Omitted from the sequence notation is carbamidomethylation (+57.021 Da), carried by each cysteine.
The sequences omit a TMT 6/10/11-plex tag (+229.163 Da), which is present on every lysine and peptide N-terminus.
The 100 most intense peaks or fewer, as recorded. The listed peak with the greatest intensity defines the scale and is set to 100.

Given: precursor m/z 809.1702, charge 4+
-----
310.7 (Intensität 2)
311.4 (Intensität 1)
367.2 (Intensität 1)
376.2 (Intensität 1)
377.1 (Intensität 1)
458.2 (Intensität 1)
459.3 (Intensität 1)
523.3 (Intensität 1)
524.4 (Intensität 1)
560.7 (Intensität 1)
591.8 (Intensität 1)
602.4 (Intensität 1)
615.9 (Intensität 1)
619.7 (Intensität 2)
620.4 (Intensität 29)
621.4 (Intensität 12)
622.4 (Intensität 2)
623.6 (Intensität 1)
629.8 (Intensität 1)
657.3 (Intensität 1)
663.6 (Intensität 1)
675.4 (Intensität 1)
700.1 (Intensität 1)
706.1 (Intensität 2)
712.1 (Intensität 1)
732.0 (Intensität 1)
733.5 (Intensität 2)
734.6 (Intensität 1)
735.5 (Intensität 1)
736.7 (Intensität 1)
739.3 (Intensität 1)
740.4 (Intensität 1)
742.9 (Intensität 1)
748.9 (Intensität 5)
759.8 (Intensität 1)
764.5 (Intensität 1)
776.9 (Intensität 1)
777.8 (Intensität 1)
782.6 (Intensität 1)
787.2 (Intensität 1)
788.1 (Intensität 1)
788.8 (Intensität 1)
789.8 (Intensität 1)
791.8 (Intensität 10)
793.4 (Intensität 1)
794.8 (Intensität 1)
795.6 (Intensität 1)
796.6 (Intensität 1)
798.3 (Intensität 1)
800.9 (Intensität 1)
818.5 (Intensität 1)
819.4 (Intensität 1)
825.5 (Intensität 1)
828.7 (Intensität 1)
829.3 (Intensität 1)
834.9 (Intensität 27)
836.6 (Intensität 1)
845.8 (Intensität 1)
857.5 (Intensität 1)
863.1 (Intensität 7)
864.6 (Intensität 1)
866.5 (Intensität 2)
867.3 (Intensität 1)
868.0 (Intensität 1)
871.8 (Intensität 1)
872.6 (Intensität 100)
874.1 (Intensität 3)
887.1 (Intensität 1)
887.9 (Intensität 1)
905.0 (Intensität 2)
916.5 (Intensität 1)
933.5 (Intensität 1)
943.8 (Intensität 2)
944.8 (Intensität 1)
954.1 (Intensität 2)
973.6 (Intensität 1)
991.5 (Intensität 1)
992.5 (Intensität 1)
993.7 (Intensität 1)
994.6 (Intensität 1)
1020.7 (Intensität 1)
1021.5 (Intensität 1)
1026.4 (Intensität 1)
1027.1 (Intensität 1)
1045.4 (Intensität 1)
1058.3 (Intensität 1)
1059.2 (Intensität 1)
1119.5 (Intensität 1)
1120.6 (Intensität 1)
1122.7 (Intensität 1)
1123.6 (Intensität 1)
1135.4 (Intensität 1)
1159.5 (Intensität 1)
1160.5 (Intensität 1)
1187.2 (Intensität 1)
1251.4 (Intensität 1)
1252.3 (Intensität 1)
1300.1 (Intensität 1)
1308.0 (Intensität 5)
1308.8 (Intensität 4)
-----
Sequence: no reliable match
Observed mass: 3232.652 Da

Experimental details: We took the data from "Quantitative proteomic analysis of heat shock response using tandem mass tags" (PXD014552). Origin (species): Saccharomyces cerevisiae. Experimental condition: run type: fraction series; method: TMT 2-plex, multinotch SPS-MS3, Orbitrap Fusion; fraction: super-fraction 4. MS2 resolution: low (0.5 m/z tolerance).